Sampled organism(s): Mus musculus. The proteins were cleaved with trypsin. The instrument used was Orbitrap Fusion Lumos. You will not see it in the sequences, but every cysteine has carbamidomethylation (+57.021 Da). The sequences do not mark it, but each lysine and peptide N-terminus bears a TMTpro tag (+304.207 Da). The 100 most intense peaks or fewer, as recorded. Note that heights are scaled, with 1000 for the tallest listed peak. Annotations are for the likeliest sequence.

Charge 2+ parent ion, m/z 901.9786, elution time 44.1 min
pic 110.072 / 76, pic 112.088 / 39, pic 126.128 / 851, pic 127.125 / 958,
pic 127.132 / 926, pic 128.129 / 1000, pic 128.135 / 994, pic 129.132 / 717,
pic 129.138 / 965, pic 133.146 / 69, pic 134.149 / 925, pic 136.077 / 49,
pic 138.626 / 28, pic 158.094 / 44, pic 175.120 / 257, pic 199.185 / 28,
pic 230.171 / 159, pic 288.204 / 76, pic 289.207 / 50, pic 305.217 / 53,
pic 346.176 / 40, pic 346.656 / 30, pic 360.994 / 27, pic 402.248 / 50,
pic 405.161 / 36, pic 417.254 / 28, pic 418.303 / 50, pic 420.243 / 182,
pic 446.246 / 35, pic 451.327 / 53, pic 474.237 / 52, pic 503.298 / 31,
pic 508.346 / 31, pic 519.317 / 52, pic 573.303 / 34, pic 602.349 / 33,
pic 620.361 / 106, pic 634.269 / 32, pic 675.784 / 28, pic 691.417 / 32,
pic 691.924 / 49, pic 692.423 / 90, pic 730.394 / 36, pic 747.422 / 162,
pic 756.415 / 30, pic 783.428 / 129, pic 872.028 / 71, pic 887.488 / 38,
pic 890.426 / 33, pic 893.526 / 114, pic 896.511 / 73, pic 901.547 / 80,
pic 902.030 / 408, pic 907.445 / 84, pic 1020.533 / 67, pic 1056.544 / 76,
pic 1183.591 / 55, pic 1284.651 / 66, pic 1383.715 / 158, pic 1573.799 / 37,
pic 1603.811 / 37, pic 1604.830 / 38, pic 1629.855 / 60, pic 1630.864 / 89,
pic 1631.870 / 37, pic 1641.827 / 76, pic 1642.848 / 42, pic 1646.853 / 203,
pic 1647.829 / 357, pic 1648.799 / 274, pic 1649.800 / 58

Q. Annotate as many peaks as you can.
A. 175.120 y1 +R | 402.248 y4 +GAV | 503.298 y5 +T | 747.422 y7 +PF | 907.445 y8 +C | 1020.533 y9 +I | 1183.591 y10 +Y | 1284.651 y11 +T | 1383.715 y12 +V | 420.243 b1 +D | 519.317 b2 +V | 620.361 b3 +T | 783.428 b4 +Y | 896.511 b5 +I | 1056.544 b6 +C | 158.094 y1-NH3 | 730.394 y7-NH3 | 890.426 y8-NH3 | 602.349 b3-H2O | 346.176 int PFT | 405.161 int CPF | 474.237 int PFTGA | 573.303 int PFTGAV | 112.088 immonium R-NH3 | 136.077 immonium Y | 305.217 tag ion | 126.128 tag reporter | 127.125 tag reporter | 127.132 tag reporter | 128.129 tag reporter | 128.135 tag reporter | 129.132 tag reporter | 129.138 tag reporter | 133.146 tag reporter | 134.149 tag reporter

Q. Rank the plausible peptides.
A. DVTYICPFTGAVR, 99%

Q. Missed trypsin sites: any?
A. There are none.

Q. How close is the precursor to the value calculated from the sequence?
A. Using the theoretical m/z of 901.9751, one obtains an error of +3.8 ppm.

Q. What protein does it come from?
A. Phosphatidylinositol-3,5-bisphosphate 3-phosphatase MTMR2 (Mtmr2, Q9Z2D1), residues 90 to 102.